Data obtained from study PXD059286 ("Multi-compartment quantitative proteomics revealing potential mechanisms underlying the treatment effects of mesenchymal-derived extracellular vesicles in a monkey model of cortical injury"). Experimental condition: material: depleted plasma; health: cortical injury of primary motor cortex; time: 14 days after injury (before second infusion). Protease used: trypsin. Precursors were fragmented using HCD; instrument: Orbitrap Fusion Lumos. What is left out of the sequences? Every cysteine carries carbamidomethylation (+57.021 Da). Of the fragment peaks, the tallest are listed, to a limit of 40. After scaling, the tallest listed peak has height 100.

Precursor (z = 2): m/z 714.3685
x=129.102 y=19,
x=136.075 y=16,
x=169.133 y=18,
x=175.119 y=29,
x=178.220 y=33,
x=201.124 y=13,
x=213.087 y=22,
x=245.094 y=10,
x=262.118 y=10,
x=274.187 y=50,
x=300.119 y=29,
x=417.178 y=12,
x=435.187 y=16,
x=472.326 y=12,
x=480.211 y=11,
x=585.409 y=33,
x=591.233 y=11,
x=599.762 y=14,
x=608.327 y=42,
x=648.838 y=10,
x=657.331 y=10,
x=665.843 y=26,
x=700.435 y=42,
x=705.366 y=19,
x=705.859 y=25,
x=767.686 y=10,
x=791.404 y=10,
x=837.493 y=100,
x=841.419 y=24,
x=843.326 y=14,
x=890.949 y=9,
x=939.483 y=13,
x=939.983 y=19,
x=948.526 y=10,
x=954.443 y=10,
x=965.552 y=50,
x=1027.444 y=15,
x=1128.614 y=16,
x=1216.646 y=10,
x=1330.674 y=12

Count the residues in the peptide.
The peptide has 12 residues.

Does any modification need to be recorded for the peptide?
Negative.

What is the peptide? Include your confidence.
PDSYQHDLALLR
Reliability: high, 99%

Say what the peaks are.
837.493 → y7
965.552 → y8
608.327 → y10 2+
700.435 → y6
585.409 → y5
300.119 → b3
175.119 → y1
665.843 → y11 2+
705.859 → prec-NH3 2+
213.087 → b2
705.366 → prec-H2O 2+
1128.614 → y9
136.075 → Imm-Y
1027.444 → b9
843.326 → b7
1330.674 → y11
472.326 → y4
948.526 → y8-NH3
657.331 → y11-NH3 2+

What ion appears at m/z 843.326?
That's b7 at m/z 843.326, in other words the first 7 residues (PDSYQHD), charge 1+.

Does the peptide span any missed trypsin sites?
Missed cleavages: none.

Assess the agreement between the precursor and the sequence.
Calculated m/z 714.3675 implies an error of +1.4 ppm.